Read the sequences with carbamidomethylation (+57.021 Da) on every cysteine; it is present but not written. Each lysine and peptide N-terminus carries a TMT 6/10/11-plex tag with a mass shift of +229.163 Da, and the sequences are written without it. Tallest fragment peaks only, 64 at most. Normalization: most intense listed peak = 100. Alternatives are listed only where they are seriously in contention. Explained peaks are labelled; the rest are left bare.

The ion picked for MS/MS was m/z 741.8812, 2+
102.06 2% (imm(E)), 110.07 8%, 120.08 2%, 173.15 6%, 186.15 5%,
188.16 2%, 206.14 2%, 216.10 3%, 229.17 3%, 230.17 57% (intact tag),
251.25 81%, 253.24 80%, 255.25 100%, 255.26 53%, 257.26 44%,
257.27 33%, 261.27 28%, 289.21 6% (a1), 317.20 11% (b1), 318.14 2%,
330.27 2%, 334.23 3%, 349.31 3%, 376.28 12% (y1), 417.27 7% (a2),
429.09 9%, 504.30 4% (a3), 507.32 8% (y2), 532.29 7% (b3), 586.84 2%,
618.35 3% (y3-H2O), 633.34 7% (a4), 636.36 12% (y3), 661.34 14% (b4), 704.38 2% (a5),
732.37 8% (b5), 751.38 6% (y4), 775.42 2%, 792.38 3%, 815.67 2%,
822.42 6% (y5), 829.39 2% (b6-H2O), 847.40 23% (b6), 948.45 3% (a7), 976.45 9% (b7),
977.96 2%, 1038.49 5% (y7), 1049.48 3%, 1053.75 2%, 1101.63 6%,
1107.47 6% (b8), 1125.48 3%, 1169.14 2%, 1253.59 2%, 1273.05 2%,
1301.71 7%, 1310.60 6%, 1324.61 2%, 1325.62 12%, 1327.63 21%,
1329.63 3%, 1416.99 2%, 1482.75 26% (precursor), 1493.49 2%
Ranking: {"SQSEADEMK": "very high"}
PTMs: only the fixed ones
Formula: C55[13C]8H105N13[15N]2O23S
Monoisotopic mass: 1481.7438 Da
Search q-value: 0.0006
Protein match: Endoplasmic reticulum transmembrane protein (A0A3Q2CSF8)
Protein positions: 198-206
Neutral mass: 1481.748 Da
Stretches of unproven order: none

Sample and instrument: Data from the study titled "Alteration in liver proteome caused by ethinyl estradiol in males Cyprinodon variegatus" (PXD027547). Sample species: Cyprinodon variegatus. The sample: run type: fraction series; material: liver; sex: male; TMT mix: 5 ethinyl estradiol 100 ng/L pools and 5 solvent control (DMSO) pools; time: 7 days exposure. enzyme=trypsin. Spectrometer: LTQ Orbitrap Elite.